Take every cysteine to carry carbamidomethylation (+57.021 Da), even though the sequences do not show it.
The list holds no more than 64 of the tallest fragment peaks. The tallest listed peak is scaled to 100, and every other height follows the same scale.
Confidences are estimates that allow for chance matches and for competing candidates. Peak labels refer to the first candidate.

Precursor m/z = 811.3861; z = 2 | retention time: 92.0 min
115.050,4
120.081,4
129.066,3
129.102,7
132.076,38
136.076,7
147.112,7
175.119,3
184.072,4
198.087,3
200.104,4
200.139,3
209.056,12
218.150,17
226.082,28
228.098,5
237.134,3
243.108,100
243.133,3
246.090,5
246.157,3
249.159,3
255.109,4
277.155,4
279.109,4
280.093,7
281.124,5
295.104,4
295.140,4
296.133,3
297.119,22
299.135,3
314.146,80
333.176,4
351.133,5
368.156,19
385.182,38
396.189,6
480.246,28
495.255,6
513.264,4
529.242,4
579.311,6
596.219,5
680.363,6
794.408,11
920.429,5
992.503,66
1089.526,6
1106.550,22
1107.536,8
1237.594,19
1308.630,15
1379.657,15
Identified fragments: y1 at 147.112 | y2 at 218.150 | y3 at 333.176 | y4 at 480.246 | y5 at 579.311 | y6 at 680.363 | y7 at 794.408 | y12 at 1308.630 | y13 at 1379.657 | b2 at 243.108 | b3 at 314.146 | y1-18 at 129.102 | y2-18 at 200.139 | b2-17 at 226.082 | b3-18 at 296.133 | b3-17 at 297.119 | int(QA) at 200.104 | int(SNP-18) at 281.124 | int(SNP) at 299.135 | Imm-F at 120.081
Peptide call: NQASSNPENTVFDAK
Conf.: probable
Mods: none | Chemical formula: C67H104N20O27 | Error: +12.1 ppm | Explained intensity: 52% | Cleavages seen: 9 of 14

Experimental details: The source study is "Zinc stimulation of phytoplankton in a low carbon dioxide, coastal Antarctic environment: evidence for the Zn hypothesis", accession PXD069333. Sample details: organism: marine phytoplankton community (marine metagenome); material: seawater particulate biomass on GFF filter; setting: coastal Antarctic surface ocean, shipboard incubation. Proteins were cut into peptides with trypsin. MS used: Orbitrap Fusion.